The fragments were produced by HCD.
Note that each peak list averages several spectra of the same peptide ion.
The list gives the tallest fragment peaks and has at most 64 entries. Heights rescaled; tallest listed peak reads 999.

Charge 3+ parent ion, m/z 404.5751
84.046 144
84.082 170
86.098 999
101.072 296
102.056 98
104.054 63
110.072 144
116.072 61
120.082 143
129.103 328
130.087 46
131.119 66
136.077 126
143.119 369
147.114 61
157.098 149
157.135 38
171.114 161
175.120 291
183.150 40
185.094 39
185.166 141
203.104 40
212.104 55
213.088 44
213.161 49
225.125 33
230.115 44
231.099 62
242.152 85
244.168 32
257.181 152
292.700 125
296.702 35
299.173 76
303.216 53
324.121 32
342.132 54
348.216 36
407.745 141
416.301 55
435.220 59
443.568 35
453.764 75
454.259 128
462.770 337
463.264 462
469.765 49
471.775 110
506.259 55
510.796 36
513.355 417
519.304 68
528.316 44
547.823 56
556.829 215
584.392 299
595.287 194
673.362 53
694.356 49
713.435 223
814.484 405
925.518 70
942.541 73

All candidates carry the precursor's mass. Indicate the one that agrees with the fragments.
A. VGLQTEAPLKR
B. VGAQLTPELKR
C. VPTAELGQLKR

Answer: A

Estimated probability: 0.99
Peaks accounted for: 86.098 Imm-L/I | 463.264 y8-NH3^2 | 513.355 y4 | 814.484 y7 | 143.119 int GL-CO | 462.770 y8-H2O^2 | 129.103 a2 | 584.392 y5 | 101.072 Imm-Q | 175.120 y1 | 713.435 y6 | 556.829 y10^2 | 84.082 Imm-K-NH3 | 171.114 int GL | 257.181 y4^2 | 157.098 b2 | 84.046 Imm-E-H2O | 407.745 y7^2 | 292.700 y5^2 | 471.775 y8^2 | 102.056 Imm-E | 242.152 int LQ | 299.173 int GLQ | 942.541 y8 | 925.518 y8-NH3 | 519.304 b10^2 | 231.099 int TE | 547.823 y10-H2O^2 | 212.104 int QT-H2O | 416.301 y3 | 303.216 y2 | 528.316 y9^2 | 213.088 int TE-H2O | 230.115 int QT | 203.104 int TE-CO | 348.216 y6-H2O^2 | 510.796 b10-NH3^2